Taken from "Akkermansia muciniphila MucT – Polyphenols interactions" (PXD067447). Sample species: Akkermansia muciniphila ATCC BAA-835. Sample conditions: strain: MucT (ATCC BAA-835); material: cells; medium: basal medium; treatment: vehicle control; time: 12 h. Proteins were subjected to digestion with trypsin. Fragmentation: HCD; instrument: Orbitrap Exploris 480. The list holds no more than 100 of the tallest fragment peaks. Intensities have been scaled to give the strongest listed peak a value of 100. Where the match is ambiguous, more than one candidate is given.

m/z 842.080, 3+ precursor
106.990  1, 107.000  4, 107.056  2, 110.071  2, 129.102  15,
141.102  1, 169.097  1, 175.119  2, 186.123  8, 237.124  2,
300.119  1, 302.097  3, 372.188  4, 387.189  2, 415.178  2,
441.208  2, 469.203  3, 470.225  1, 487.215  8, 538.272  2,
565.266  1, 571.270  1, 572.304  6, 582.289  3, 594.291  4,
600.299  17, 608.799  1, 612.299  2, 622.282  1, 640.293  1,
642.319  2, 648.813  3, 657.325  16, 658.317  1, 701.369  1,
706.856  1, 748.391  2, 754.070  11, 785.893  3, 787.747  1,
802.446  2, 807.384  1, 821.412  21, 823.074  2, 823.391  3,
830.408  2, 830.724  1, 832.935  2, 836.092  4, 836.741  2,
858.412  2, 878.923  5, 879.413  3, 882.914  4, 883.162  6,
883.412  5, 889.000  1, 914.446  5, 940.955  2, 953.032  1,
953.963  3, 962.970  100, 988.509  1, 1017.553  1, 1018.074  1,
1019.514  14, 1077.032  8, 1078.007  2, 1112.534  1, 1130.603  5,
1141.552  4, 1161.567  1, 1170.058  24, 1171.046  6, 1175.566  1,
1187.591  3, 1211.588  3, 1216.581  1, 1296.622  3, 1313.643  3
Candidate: GKGEDIPADAGTVPPWMTPSGRER 99%
Modified residues: none | Molecular formula: C108H170N32O36S | Precursor neutral mass: 2523.218 Da
Ion assignments:
b2-NH3	169.10
y1	175.12
b2	186.12
GED internal	302.10
b4	372.19
PWM internal	415.18
b5-H2O	469.20
b5	487.22
a6	572.30
b6-H2O	582.29
b6	600.30
y10^2+	608.80
y11-NH3^2+	648.81
y11^2+	657.33
y6	701.37
y12^2+	706.86
y14^2+	785.89
y15^2+	821.41
y23^3+	823.07
y16^2+	878.92
b9	883.41
y17^2+	914.45
y18-H2O^2+	953.96
y18^2+	962.97
y19^2+	1019.51
y20^2+	1077.03
y21^2+	1141.55
y22^2+	1170.06
b23^2+	1175.57
b13	1211.59
y10	1216.58
y11-NH3	1296.62
y11	1313.64